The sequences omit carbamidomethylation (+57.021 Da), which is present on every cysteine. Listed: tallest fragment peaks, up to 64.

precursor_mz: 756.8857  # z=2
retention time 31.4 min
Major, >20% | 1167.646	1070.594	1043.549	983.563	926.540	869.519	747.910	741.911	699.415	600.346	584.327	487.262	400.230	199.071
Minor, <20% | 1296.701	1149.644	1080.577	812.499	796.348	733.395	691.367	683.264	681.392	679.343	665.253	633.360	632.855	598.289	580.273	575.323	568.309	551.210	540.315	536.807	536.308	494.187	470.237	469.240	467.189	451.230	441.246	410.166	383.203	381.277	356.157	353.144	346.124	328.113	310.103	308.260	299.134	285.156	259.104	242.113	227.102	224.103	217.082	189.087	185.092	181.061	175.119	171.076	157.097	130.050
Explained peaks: 157.10 = internal PS-CO | 175.12 = y1 | 185.09 = internal PS | 189.09 = a2 | 199.07 = b2-H2O | 217.08 = b2 | 224.10 = internal PSG-H2O | 227.10 = internal EP | 242.11 = internal PSG | 259.10 = internal SGGG | 285.16 = internal GGGI | 299.13 = internal PSGG | 328.11 = b3-H2O | 346.12 = b3 | 356.16 = internal PSGGG | 383.20 = y3-NH3 | 400.23 = y3 | 469.24 = internal PSGGGI | 470.24 = y4-NH3 | 487.26 = y4 | 575.32 = y12-H2O^2 | 584.33 = y12^2 | 600.35 = y5 | 683.26 = b8-H2O | 699.42 = y6 | 796.35 = b9-H2O | 812.50 = y7 | 869.52 = y8 | 926.54 = y9 | 983.56 = y10 | 1070.59 = y11 | 1149.64 = y12-H2O | 1167.65 = y12
Proposed sequence: ESEPSGGGIVLSPQR (confidence 99%)
Modified residues: none; Molecular formula: C63H105N19O24; Precursor mass error: -0.8 ppm; Intensity explained: 70%; Backbone bonds with an ion: 12 of 14; Order taken from the database: E1-S2, P13-Q14

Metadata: Protease used: trypsin. The experiment used Orbitrap Fusion as its mass spectrometer.